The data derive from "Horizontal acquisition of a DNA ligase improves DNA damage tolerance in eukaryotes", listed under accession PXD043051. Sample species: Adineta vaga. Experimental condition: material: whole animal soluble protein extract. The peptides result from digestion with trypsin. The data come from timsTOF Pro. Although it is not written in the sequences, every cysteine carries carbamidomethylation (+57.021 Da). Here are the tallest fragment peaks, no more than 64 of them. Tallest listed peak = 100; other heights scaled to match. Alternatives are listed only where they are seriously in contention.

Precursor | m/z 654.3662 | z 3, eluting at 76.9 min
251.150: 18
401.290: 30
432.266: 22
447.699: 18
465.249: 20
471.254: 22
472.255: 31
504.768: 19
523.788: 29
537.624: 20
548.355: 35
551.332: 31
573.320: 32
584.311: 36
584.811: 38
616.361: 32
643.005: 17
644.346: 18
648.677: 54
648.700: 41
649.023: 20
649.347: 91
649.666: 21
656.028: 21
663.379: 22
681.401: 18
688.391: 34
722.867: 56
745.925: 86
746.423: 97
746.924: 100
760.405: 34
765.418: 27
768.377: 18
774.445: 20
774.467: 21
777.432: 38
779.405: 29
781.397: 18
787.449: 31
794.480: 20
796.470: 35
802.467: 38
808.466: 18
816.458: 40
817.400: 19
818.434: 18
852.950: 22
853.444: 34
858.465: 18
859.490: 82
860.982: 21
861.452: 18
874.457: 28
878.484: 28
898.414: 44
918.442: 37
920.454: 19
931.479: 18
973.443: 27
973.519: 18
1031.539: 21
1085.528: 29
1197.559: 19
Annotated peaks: y3 432.266, LHDV internal 465.249, b4 471.254, b9^2 523.788, b10^2 573.320, y10^2 584.311, y10^2+i 584.811, precursor-NH3^3 648.700, b6-H2O 663.379, b6 681.401, y12-H2O^2 688.391, y13^2 745.925, y13^2+i 746.423, y13^2+2i 746.924, b14^2 765.418, b7 794.480, y14^2 802.467, y7 816.458, b15^2 858.465, y15^2 859.490
Potential peptides:
* DKNIPILHDVADVVWVK | 99%
PTMs: none; Share of listed intensity explained: 40%; Backbone bonds with an ion: 9 of 16; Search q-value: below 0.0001; Precursor neutral mass: 1960.077 Da; Residues the ladder does not order: D1-K2, P5-I6, H8-D9, A11-V14, V16-K17